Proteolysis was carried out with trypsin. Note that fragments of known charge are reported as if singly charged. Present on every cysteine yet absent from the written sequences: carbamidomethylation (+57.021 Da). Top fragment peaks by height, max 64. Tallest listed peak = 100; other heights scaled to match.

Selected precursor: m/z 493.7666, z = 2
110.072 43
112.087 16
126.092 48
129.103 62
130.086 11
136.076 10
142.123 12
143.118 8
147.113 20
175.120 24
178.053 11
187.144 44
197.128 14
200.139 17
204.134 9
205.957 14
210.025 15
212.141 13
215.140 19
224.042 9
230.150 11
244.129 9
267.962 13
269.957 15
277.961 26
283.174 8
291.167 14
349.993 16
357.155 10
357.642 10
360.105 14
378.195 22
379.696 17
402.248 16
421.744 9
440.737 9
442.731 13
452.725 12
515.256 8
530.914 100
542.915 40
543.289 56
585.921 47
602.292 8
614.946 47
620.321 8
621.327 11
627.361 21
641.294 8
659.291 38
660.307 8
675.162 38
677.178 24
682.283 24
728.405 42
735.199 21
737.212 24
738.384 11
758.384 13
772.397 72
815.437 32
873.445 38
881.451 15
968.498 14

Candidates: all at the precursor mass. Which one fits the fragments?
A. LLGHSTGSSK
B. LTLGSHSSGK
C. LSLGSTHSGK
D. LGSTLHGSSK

Candidate B: LTLGSHSSGK.

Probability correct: 99%
Identified fragments: immonium H at 110.07; y1-H2O at 129.10; y1-NH3 at 130.09; y1 at 147.11; a2 at 187.14; b2-H2O at 197.13; y2 at 204.13; b2 at 215.14; y3 at 291.17; y4 at 378.20; y5 at 515.26; y6 at 602.29; y8 at 772.40; y9 at 873.45